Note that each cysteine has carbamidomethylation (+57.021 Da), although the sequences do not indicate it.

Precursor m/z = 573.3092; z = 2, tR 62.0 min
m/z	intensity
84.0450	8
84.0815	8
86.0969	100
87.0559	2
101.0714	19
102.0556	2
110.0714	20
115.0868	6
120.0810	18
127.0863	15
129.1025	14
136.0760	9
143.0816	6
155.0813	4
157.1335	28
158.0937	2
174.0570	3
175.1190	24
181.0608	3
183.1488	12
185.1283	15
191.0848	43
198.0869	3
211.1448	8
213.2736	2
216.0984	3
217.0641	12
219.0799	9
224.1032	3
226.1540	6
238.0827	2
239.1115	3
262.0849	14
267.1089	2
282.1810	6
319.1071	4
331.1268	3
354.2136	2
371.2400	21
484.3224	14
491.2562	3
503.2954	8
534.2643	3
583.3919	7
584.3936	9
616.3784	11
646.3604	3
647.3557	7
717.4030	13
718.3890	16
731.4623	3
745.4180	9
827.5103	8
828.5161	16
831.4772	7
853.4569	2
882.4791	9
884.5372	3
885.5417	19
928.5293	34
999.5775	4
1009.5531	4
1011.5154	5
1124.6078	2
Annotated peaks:
m/z 175.1190: y1
m/z 371.2400: y3
m/z 484.3224: y4
m/z 583.3919: y5
m/z 827.5103: y7
m/z 884.5372: y8
m/z 262.0849: b2
m/z 319.1071: b3
m/z 158.0937: y1-NH3
m/z 354.2136: y3-NH3
m/z 198.0869: b2-CH4SO
m/z 86.0969: L/I immonium
m/z 87.0559: N immonium
m/z 120.0810: F immonium
Assignment: M(ox)NGPFVLPVR (very strong)
PTMs: oxidation on M1
Error: -2.1 ppm
Explained intensity: 33%
Cleavages seen: 6 of 9
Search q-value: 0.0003
Neutral mass: 1144.604 Da
Residues the ladder does not order: M1-N2, P4-F5, P8-V9
Probably co-isolated: M(ox)APLALEMVR (2+, m/z 573.80): b2 219.0799, y5 647.3557, y6 718.3890, y7 831.4772, y8 928.5293

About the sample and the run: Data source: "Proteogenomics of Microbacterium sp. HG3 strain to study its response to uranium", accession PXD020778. The sample comes from Microbacterium sp. Sample details: strain: HG3. The protein sample was treated with trypsin for digestion. The instrument in this experiment was Q Exactive HF.